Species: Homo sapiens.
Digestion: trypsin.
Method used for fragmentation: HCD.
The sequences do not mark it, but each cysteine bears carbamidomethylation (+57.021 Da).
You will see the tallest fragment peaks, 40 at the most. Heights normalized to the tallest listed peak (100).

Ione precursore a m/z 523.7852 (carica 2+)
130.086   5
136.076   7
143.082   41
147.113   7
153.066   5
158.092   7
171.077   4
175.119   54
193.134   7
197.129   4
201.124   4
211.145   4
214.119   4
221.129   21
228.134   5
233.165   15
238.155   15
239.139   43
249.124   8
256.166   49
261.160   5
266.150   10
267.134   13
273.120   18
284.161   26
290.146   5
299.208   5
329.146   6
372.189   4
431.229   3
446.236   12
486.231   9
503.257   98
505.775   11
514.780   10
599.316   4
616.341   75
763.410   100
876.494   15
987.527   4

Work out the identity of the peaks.
175.12 (y1), 290.15 (y2), 446.24 (y4), 503.26 (y5), 616.34 (y6), 763.41 (y7), 876.49 (y8), 171.08 (b1), 284.16 (b2), 431.23 (b3), 158.09 (y1-17), 273.12 (y2-17), 372.19 (y3-17), 486.23 (y5-17), 599.32 (y6-17), 266.15 (b2-18), 267.13 (b2-17), 143.08 (a1), 256.17 (a2), 514.78 (prec-18(2+)), 214.12 (internal GGV), 228.13 (internal LGG), 233.17 (internal LF-28), 261.16 (internal LF), 329.15 (internal GGVD)

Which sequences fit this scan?
[Acetyl]-QLFLGGVDR (confident, 99%)

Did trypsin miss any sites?
No missed cleavages.

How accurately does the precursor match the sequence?
The expected m/z is 523.7851, making the error +0.2 ppm.